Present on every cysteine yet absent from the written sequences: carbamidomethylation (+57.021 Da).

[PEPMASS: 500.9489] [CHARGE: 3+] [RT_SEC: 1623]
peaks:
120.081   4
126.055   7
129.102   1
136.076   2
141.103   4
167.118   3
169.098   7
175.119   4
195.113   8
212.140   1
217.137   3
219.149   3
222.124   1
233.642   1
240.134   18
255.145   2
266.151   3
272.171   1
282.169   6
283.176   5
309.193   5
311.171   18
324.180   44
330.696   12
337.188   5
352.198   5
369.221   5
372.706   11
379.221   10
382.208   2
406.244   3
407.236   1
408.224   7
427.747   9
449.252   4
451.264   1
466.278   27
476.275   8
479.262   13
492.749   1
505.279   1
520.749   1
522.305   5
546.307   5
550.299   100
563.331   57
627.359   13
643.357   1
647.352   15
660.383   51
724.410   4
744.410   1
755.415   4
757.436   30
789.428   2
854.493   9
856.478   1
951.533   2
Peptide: APAAPAAPPPPPPPPR (confident)
Matched intensity: 80% | Backbone bonds with an ion: 14 of 15 | Source protein: Glycoprotein endo-alpha-1,2-mannosidase-like protein (MANEAL, Q5VSG8) | Location: 61-76 | Protein's organism: Homo sapiens | Precursor neutral mass: 1499.825 Da | Residues the ladder does not order: A1-P2
Annotated peaks:
141.10  a2
167.12  int PP-CO
169.10  b2
175.12  y1
195.11  int PP
212.14  a3
222.12  b3-H2O
233.64  y4(2+)
240.13  b3
255.15  y2-NH3
266.15  int APP
272.17  y2
282.17  y5(2+)
283.18  a4
311.17  b4
330.70  y6(2+)
337.19  int PAAP
352.20  y3-NH3
369.22  y3
379.22  y7(2+)
408.22  b5
427.75  y8(2+)
449.25  y4-NH3
451.26  a6
466.28  y4
476.28  y9(2+)
479.26  b6
522.31  a7
546.31  y5-NH3
550.30  b7
563.33  y5
643.36  y6-NH3
647.35  b8
660.38  y6
744.41  b9
757.44  y7
854.49  y8
951.53  y9

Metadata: The analysed material came from Homo sapiens. Proteolysis was carried out with trypsin. Note that fragmentation was by HCD.